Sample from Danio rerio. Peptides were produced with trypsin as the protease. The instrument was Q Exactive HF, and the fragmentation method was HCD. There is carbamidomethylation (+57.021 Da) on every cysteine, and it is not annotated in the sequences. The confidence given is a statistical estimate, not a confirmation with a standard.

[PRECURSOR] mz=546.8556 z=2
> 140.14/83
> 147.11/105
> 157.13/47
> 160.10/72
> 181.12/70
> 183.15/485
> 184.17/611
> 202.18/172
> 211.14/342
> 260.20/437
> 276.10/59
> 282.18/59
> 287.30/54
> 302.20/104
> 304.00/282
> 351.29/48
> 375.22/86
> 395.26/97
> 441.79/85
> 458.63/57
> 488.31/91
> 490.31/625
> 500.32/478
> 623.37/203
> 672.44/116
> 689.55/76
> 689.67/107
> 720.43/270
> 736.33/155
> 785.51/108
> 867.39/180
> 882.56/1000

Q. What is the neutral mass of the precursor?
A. Subtract 1.00728 from the m/z and multiply the result by 2: 1091.697 Da.

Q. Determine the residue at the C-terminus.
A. That is lysine (K).

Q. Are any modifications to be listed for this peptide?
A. No, nothing to report.

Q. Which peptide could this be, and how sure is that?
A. LPPLALIDLK [0.99]

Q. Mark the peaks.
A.
y1: 147.11
y2: 260.20
y3: 375.22
y4: 488.31
y6: 672.44
y7: 785.51
y8: 882.56
y8 2+: 441.79
y9 2+: 490.31
b2: 211.14
a2: 183.15
int(PLA): 282.18

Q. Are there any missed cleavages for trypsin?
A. Zero.

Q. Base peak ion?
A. The identity of the m/z 882.56 peak is y8: the last 8 residues (PLALIDLK), charge 1+.